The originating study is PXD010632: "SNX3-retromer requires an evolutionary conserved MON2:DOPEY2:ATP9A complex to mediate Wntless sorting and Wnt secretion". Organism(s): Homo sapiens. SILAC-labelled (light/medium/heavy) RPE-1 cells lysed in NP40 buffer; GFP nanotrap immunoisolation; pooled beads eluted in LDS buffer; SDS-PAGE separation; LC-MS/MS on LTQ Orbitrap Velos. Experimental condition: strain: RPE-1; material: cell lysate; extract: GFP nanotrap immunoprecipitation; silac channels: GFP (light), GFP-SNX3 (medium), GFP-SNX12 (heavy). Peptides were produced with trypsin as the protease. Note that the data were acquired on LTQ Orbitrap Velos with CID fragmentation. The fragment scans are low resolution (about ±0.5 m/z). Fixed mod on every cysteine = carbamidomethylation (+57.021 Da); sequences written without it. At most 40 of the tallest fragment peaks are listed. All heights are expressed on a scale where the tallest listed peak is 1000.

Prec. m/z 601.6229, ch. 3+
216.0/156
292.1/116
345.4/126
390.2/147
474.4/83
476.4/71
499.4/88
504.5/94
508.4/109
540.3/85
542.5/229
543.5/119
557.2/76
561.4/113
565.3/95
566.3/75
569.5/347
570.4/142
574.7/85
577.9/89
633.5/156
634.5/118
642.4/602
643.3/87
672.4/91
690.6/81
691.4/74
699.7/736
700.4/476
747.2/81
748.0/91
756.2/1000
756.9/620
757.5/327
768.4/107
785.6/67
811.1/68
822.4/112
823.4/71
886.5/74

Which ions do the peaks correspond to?
y4 561.4, y5 +E 690.6, y7^2 +QE 474.4, y10^2 +QAH 642.4, y11^2 +D 699.7, y12^2 +I 756.2, y13^2 +M 822.4, b2 +CM 292.1, b9^2 557.2, y5-18 672.4, y9-18^2 569.5, y10-18^2 633.5

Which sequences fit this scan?
CMIDQAHQEER(+10)PIR(+10)
ID confidence: near certain, 99%

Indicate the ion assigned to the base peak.
The identity of the m/z 756.2 peak is y12^2: the last 12 residues (IDQAHQEERPIR), charge 2+.

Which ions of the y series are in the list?
y4, y5, y7, y10, y11, y12 and y13.

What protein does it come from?
Eukaryotic translation initiation factor 3 subunit K (EIF3K, Q9UBQ5), residues 87 to 100.

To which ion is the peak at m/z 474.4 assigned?
m/z 474.4, ion y7^2, the last 7 residues (QEERPIR), charge 2+.